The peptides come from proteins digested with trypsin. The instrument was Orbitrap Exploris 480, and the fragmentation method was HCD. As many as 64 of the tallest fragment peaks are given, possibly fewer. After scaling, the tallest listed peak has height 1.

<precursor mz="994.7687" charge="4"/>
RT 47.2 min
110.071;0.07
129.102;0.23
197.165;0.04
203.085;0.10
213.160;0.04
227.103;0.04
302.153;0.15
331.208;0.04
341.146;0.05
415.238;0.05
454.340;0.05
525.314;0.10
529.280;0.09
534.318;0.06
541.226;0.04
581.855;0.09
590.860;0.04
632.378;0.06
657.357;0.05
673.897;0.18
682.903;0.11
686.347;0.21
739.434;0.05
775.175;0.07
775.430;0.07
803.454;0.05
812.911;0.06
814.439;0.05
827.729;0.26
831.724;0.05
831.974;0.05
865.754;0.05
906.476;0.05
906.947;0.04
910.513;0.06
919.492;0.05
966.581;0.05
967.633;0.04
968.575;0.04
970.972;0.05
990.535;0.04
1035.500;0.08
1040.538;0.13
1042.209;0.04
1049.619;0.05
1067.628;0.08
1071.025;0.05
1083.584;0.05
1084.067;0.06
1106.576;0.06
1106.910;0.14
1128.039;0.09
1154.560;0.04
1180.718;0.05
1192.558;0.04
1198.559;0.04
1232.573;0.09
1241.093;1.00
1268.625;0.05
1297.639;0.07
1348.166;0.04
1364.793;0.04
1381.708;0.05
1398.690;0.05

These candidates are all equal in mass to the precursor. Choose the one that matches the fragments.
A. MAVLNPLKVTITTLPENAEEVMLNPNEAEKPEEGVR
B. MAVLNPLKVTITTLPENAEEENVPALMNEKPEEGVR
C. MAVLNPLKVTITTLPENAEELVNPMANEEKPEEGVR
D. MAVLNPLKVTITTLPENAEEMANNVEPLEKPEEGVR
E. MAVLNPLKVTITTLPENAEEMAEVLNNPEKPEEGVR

Final answer: E, MAVLNPLKVTITTLPENAEEMAEVLNNPEKPEEGVR. b and y ion matches: 22 for A, 22 for B, 22 for C, 23 for D and 25 for E.

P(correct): 99%
Fragment assignments: b2 = 203.085; int(VL) = 213.160; int(PE) = 227.103; b3 = 302.153; y3 = 331.208; int(PEN) = 341.146; b4 = 415.238; b10-H2O^2 = 525.314; b5 = 529.280; b10^2 = 534.318; int(PENAE) = 541.226; b11-H2O^2 = 581.855; b11^2 = 590.860; b12-H2O^2 = 632.378; b13-H2O^2 = 682.903; y6 = 686.347; y7 = 814.439; y22^3 = 827.729; b9 = 966.581; y17^2 = 970.972; y18^2 = 1035.500; y9 = 1040.538; b10-H2O = 1049.619; b10 = 1067.628; y19^2 = 1071.025; y20^2 = 1128.039; b11 = 1180.718; y21^2 = 1192.558; y22-NH3^2 = 1232.573; y22^2 = 1241.093; y11 = 1268.625; y23^2 = 1297.639; y24^2 = 1348.166; b13-H2O = 1364.793; y12 = 1381.708; y25^2 = 1398.690